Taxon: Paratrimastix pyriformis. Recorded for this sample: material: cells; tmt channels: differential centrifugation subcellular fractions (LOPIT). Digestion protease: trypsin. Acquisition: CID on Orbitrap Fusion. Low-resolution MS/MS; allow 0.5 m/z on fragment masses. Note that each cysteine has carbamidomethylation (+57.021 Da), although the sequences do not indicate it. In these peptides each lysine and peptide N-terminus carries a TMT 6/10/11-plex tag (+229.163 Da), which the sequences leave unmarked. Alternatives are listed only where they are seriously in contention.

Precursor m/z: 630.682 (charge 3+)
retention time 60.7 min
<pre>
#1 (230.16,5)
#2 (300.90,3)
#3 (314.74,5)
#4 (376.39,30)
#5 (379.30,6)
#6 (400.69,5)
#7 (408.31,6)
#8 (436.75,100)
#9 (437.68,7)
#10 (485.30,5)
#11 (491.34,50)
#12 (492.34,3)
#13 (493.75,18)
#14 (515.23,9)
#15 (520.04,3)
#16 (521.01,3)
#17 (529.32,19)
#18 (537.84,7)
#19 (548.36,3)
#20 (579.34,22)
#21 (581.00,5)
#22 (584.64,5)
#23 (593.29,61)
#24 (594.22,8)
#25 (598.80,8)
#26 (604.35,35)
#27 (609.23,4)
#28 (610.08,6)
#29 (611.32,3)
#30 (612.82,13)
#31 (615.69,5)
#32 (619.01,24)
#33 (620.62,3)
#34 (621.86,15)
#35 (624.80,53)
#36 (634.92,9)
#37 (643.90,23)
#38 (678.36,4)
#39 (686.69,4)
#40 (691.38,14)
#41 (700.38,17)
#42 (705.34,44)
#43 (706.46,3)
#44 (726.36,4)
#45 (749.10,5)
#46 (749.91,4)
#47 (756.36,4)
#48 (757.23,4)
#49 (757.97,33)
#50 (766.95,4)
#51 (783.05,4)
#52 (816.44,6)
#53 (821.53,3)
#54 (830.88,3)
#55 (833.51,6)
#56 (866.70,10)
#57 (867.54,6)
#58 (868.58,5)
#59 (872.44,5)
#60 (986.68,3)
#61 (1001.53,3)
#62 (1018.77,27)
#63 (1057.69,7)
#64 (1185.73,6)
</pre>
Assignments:
ion	m/z
y1+	376.39
b4++	379.30
b5++	436.75
y2+	491.34
y2+ 13C	492.34
b6++	493.75
b7++	529.32
b8++	593.29
y3+	604.35
precursor-H2O+++	624.80
b9-H2O++	634.92
b9++	643.90
b10-H2O++	691.38
b10++	700.38
y4+	705.34
y4+ 13C	706.46
b11++	757.97
y5+	833.51
b5+	872.44
b6+	986.68
y7+	1018.77
b7+	1057.69
b8+	1185.73
Likeliest peptide: RLEEDNAQTIDK
Confidence in the match: almost certain
Other possibilities: nothing close
Chemical formula: C74[13C]8H138N20[15N]2O28 | Intensity explained: 69% | Backbone bonds with an ion: 8 of 11 | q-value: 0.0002 | Neutral mass: 1889.024 Da